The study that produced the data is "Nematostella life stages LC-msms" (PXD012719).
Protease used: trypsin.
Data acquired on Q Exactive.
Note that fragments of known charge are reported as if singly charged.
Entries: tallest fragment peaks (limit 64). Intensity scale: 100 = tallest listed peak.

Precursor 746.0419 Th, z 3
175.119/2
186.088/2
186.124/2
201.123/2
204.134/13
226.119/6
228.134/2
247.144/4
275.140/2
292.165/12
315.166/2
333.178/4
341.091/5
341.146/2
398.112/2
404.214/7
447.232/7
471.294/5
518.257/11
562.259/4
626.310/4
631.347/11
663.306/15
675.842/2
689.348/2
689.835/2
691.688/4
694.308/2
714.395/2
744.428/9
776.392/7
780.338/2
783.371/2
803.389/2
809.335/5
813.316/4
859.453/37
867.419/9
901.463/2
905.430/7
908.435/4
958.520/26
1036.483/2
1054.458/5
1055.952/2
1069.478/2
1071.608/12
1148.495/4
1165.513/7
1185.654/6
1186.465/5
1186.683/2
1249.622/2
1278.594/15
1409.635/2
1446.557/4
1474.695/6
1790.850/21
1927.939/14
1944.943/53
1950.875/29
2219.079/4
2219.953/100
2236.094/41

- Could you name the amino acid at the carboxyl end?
  Residue: lysine (K).

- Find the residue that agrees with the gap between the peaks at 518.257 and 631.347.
  Subtraction gives 113.090, which matches the residue mass of leucine or isoleucine (L/I) (113.084).

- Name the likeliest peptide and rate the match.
  1. YKGSEEDNKNLVDILNAEGK - 99%

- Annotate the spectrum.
  186.088,internal NA
186.124,y2-H2O
204.134,y2
228.134,internal NL
275.140,b2-NH3
292.165,b2
315.166,y3-H2O
333.178,y3
404.214,y4
518.257,y5
631.347,y6
691.688,y19³⁺
694.308,b6
714.395,y13²⁺
744.428,y7
803.389,b14²⁺
809.335,b7
859.453,y8
908.435,b16-NH3²⁺
958.520,y9
1071.608,y10
1148.495,b10-NH3
1165.513,b10
1185.654,y11
1278.594,b11
1474.695,b13-H2O
1927.939,y18-NH3
1944.943,y18